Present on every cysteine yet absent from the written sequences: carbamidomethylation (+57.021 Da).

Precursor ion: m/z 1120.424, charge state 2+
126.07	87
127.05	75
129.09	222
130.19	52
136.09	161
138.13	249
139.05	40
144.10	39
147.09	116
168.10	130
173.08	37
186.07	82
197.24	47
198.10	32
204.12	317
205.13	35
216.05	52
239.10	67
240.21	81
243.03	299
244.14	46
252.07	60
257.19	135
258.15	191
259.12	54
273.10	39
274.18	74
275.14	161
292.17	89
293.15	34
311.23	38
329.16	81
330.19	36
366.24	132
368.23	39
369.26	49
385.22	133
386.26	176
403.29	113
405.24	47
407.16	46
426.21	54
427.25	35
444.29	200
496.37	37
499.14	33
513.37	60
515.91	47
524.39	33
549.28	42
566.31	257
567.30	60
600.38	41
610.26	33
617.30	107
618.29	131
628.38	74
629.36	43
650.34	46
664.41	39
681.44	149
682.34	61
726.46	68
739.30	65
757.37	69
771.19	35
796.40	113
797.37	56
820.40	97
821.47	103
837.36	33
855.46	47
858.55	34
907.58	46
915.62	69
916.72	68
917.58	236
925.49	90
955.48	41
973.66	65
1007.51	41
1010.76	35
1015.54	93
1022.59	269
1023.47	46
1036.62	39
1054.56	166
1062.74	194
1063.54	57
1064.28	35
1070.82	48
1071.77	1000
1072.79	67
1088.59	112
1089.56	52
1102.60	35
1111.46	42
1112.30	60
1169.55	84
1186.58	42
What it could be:
1. KSLDSDES[+79.9663]EDEEDDYQQK 0.60
2. KSLDS[+79.9663]DESEDEEDDYQQK 0.40
These differ only in where the modification sits.
Protein's organism: Homo sapiens
Peak identities (first sequence): 129.09 is y1-H2O | 136.09 is imm Y | 147.09 is y1 | 216.05 is b2 | 257.19 is y2-H2O | 258.15 is y2-NH3 | 275.14 is y2 | 311.23 is b3-H2O | 329.16 is b3 | 385.22 is y3-H2O | 386.26 is y3-NH3 | 403.29 is y3 | 426.21 is b4-H2O | 444.29 is b4 | 513.37 is b5-H2O | 549.28 is y4-NH3 | 566.31 is y4 | 567.30 is y4 isotope | 618.29 is a6 | 628.38 is b6-H2O | 664.41 is y5-NH3 | 681.44 is y5 | 682.34 is y5 isotope | 757.37 is b7-H2O | 796.40 is y6 | 797.37 is y6 isotope | 925.49 is y7 | 1054.56 is y8 | 1071.77 is p-H3PO4++ | 1088.59 is b10-H3PO4 | 1089.56 is b10-H3PO4 isotope | 1169.55 is y9 | 1186.58 is b10

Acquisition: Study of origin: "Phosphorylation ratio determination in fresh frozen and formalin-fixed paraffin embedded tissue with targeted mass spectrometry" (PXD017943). The analysed material came from Homo sapiens. Recorded for this sample: material: fresh frozen brain tissue; clinical group: normal brain. Data were collected on Orbitrap Fusion Lumos. Fragment m/z values are accurate only to about 0.5.